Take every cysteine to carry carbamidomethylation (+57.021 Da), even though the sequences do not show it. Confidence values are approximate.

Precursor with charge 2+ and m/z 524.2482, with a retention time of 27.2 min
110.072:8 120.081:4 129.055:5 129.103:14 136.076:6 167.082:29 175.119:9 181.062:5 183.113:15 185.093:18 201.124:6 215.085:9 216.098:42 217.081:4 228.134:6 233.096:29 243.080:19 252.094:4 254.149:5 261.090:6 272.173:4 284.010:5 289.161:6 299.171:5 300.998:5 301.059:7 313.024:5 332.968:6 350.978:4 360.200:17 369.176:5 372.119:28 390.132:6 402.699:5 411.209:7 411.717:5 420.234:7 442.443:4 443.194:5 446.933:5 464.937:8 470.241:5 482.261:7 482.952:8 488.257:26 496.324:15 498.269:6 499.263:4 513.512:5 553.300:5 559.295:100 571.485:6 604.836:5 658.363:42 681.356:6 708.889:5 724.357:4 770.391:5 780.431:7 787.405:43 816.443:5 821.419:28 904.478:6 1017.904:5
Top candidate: Q(+0.98)MEVAQANR
Confidence in the match: 0.99
Theoretical neutral mass: 1046.4815 Da
Error: +0.3 ppm
Bond coverage: 7 of 8
From protein: Dynactin subunit 1 (DCTN1, Q14203)
Position in protein: 575-583
Precursor neutral mass: 1046.482 Da
Residues whose order the peaks leave open: Q1-M2
Explained peaks: {"175.119": "y(1)", "289.161": "y(2)", "360.200": "y(3)", "488.257": "y(4)", "559.295": "y(5)", "658.363": "y(6)", "787.405": "y(7)", "261.090": "b(2)", "390.132": "b(3)", "243.080": "b(2)-H2O", "372.119": "b(3)-H2O", "233.096": "a(2)", "299.171": "int. VAQ"}

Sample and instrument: In terms of species, the sample is from Homo sapiens. The proteins had been digested by trypsin. Fragmentation mode: HCD.